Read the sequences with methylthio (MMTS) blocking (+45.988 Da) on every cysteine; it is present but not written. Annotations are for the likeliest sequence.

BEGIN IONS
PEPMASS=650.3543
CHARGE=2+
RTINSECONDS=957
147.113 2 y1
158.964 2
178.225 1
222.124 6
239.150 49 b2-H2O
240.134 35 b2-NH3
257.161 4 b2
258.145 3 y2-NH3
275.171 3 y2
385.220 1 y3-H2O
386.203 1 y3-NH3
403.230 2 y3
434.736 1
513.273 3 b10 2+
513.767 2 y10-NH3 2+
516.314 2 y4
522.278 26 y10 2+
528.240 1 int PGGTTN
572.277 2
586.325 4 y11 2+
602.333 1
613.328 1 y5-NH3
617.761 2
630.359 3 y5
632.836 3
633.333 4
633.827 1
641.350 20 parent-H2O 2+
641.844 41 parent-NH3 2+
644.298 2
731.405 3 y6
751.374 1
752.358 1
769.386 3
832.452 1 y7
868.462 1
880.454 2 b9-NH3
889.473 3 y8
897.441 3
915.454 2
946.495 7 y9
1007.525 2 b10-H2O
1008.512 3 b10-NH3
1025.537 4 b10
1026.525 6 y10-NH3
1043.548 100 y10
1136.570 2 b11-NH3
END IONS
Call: QKPGGTTNLQQK, 99%
PTMs: none
Precursor error: -0.2 ppm
Intensity explained: 91%
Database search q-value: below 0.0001
From protein: Inactive tyrosine-protein kinase PRAG1 (Prag1, Q571I4)
Species: Mus musculus
Measured neutral mass: 1298.694 Da

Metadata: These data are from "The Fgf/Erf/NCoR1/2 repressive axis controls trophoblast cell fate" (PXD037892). Sample organism: Mus musculus. Sample conditions: strain: TSGFP trophoblast stem cell line; material: trophoblast stem cells; genotype: Tbl1x-3xFlag overexpression; treatment: PD0325901; dose: 3 µM; extract: anti-FLAG co-immunoprecipitation of nuclear extract, on-bead digest; method: Orbitrap Fusion Lumos. Digest: trypsin. Tandem mass spectra were obtained by HCD.